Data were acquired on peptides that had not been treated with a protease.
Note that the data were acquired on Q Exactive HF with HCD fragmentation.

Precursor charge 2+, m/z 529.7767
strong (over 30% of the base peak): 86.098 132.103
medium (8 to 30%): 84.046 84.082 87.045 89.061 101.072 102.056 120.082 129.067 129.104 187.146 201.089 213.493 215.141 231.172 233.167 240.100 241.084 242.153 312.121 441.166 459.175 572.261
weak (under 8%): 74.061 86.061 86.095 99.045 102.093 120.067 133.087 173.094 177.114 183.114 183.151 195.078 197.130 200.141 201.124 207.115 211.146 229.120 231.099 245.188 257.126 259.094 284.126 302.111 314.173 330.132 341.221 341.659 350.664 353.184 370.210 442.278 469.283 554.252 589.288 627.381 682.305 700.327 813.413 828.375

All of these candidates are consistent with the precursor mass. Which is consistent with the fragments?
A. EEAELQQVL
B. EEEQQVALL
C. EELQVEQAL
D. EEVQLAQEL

Selected: A, EEAELQQVL.

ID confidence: 99%
Labelled peaks: [(132.103, "y1+"), (231.172, "y2+"), (259.094, "b2+"), (330.132, "b3+"), (459.175, "b4+"), (572.261, "b5+"), (700.327, "b6+"), (828.375, "b7+"), (341.221, "y3-H2O+"), (469.283, "y4-H2O+"), (241.084, "b2-H2O+"), (312.121, "b3-H2O+"), (441.166, "b4-H2O+"), (554.252, "b5-H2O+"), (682.305, "b6-H2O+"), (102.056, "a1+"), (231.099, "a2+"), (173.094, "int EA-CO"), (201.089, "int EA"), (242.153, "int LQ"), (257.126, "int QQ"), (314.173, "int AEL"), (370.210, "int LQQ"), (84.046, "Imm-E-H2O"), (86.098, "Imm-L/I"), (101.072, "Imm-Q")]